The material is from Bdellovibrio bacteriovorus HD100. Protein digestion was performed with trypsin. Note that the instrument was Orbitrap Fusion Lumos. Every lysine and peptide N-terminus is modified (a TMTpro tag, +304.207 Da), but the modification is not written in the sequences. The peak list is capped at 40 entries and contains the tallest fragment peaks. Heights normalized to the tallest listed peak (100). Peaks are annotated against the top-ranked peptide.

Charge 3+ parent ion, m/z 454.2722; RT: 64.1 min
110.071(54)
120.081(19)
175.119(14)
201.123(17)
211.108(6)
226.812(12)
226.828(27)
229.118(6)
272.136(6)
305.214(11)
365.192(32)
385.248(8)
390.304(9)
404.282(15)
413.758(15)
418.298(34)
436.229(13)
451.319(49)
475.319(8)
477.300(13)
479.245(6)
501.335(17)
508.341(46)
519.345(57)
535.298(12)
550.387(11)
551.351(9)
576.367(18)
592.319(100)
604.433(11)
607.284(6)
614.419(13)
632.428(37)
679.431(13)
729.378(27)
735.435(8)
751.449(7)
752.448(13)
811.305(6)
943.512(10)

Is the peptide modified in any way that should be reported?
None to report.

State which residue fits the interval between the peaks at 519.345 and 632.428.
The distance between the peaks is 113.083, which fits the residue mass of leucine or isoleucine (L/I), 113.084.

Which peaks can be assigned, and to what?
immonium H at 110.071, immonium F at 120.081, y1 at 175.119, y2-NH3 at 272.136, cleaved tag at 305.214, y6 2+ at 365.192, b4 2+ at 385.248, a1 at 390.304, b5 2+ at 413.758, b1 at 418.298, y3 at 436.229, b2-H2O at 501.335, b2 at 519.345, y4 at 535.298, y5 at 592.319, a3 at 604.433, b3-H2O at 614.419, b3 at 632.428, y6 at 729.378, y8 at 943.512

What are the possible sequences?
LTLHGVFNR
Conf.: secure

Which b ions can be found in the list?
b1, b2, b3, b4 and b5.

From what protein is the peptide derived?
Heme biosynthesis (Bd3357, Q6MI22), residues 233 to 241.

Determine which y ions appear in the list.
y1, y3, y4, y5, y6 and y8.

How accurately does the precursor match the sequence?
A theoretical m/z of 454.2722 puts the error at 0.0 ppm.